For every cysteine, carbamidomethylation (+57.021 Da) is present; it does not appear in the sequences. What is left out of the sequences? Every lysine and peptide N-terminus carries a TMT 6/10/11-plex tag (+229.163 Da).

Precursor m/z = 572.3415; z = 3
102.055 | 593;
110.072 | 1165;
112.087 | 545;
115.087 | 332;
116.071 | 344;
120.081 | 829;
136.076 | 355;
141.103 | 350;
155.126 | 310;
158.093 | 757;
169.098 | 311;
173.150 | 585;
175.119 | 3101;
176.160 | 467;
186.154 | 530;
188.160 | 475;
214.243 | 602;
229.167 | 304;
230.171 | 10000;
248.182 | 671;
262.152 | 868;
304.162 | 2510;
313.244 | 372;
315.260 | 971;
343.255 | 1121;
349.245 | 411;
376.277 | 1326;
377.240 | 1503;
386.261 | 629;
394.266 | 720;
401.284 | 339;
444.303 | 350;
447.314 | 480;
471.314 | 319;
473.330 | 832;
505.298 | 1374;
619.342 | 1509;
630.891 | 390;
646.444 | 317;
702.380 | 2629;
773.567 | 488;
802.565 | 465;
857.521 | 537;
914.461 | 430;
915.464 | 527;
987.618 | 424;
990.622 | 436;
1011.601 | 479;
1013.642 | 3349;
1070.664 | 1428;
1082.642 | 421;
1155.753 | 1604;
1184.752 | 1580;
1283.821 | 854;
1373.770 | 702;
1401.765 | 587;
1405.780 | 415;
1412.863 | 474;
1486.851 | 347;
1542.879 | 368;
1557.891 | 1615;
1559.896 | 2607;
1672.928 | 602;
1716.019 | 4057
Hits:
1. ITKPDGIVEER [99%]
Mods: only the fixed ones
Chemical formula: C70[13C]8H133N17[15N]2O23
Calculated monoisotopic mass: 1714.0031 Da
Precursor error: -0.2 ppm
Intensity explained: 43%
Protein match: HCLS1-associated protein X-1 (HAX1, O00165)
Position in protein: 216-226
Protein's organism: Homo sapiens
Neutral mass: 1714.003 Da
Residues whose order the peaks leave open: P4-D5, I7-E9
Ions assigned:
102.055	imm(E)
112.087	imm(R-NH3)
158.093	y1-NH3
175.119	y1
230.171	intact tag
304.162	y2
315.260	a1
343.255	b1
401.284	b3++
444.303	b2
702.380	y6
773.567	a3
914.461	y8
1013.642	b5
1070.664	b6

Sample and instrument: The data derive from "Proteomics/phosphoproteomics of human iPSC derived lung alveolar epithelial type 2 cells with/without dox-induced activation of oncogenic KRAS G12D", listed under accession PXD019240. Source species: Homo sapiens. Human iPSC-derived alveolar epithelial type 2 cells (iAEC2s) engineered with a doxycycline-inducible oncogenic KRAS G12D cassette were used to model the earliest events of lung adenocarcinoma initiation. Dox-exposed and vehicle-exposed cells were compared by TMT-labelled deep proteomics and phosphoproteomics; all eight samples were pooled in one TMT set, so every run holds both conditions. Experimental condition: strain: iPSC line with NKX2-1 GFP and SFTPC tdTomato reporters; material: iPSC-derived alveolar epithelial type 2 cells; genotype: doxycycline-inducible KRAS G12D in AAVS1; extract: whole proteome; tmt mix: doxycycline vs vehicle. The peptides come from proteins digested with trypsin. Analysis was carried out on Q Exactive HF-X. These are deconvoluted peaks, so an ion of higher charge, the precursor included, can appear at its 1+ m/z.